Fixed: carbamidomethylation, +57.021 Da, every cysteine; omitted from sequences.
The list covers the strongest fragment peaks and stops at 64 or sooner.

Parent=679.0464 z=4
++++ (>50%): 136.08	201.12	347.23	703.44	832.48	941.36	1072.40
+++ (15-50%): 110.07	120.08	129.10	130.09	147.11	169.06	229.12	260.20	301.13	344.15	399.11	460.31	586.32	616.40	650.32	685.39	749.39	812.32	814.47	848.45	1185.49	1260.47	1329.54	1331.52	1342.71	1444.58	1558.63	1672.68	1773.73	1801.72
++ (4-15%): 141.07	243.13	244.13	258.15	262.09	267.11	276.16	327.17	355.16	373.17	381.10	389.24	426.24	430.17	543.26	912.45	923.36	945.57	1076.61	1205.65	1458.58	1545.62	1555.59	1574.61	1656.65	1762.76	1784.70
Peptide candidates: {"VEDLGPEFGYDALNNEYVNM[Oxidation]IEK with a calcium ion in place of two protons (+37.947 Da) (unlocalised)": "90%"}
Precursor neutral mass: 2712.156 Da
Ion assignments: 136.08 imm. Y; 201.12 a2; 147.11 y1; 1672.68 b15; 1260.47 b11; 1558.63 b14; 120.08 imm. F; 749.39 y6; 650.32 y5; 229.12 b2; 129.10 y1-H2O; 1801.72 b16; 1331.52 b12; 685.39 y6-CH4SO; 344.15 b3; 586.32 y5-CH4SO; 130.09 y1-NH3; 1773.73 a16; 848.45 y7-CH4SO; 1762.76 y15-CH4SO; 912.45 y7; 258.15 y2-H2O; 276.16 y2; 389.24 y3; 1784.70 b16-NH3

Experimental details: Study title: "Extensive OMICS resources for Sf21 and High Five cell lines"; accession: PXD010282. The study covers Spodoptera frugiperda and Trichoplusia ni. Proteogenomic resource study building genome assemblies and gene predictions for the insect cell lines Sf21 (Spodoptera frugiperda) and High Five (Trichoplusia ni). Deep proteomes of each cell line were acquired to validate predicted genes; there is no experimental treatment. The sample: strain: Sf21; material: cells; extract: tryptic peptides, high pH reversed-phase prefractionated; method: MaxQuant Andromeda peak list, HCD FTMS. The peptides come from proteins digested with trypsin. Fragments with a clear isotope pattern were recalculated as singly charged ions.